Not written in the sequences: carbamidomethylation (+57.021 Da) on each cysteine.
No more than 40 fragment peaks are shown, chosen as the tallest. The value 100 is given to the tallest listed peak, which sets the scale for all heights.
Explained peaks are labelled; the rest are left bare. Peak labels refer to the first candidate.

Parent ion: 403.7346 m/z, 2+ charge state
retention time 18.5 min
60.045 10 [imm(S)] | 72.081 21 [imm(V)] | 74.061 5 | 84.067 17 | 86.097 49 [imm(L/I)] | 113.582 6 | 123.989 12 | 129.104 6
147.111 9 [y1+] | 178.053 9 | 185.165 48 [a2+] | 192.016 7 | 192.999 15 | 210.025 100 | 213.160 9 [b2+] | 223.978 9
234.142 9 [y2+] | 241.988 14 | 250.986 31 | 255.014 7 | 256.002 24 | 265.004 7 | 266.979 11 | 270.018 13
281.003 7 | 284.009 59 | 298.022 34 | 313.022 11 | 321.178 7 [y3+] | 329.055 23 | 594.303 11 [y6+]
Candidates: {"LVATTSSK": 0.98}
Molecular formula: C34H63N9O13; Calculated monoisotopic mass: 805.4545 Da; Error: +0.1 ppm; Intensity explained: 29%; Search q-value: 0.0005; Taxon: Streptococcus pneumoniae; Precursor neutral mass: 805.455 Da; Order taken from the database: L1-V2, A3-T5

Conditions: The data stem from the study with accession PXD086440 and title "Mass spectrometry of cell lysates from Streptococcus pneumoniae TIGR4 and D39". The study covers Streptococcus pneumoniae TIGR4 and Streptococcus pneumoniae D39. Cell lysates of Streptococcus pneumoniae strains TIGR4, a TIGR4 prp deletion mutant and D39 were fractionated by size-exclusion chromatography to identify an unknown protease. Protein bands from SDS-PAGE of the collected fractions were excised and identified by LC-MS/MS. Digest: trypsin. The instrument was Q Exactive HF.